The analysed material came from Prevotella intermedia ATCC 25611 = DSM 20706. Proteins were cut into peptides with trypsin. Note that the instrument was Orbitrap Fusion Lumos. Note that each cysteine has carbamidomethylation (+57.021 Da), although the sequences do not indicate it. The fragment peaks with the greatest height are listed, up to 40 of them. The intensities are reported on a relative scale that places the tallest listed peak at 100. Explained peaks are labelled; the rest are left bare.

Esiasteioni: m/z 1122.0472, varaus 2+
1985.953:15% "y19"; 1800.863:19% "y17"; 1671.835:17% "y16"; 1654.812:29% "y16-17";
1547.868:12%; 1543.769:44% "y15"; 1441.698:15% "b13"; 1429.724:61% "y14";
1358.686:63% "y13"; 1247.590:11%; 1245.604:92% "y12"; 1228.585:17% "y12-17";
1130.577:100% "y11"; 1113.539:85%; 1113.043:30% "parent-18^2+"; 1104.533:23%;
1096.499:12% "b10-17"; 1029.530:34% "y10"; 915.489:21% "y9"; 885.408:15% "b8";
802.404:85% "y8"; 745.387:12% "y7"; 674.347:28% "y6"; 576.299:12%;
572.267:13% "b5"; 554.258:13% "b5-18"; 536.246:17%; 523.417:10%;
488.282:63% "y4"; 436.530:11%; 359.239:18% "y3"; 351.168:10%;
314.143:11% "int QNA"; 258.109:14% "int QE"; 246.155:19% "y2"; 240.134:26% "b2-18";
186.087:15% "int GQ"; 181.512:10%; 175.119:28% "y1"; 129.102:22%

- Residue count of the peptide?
  The peptide is 21 residues long.

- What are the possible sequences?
  EKGQEQNALDTNLGAADEIAR
Match confidence: 0.99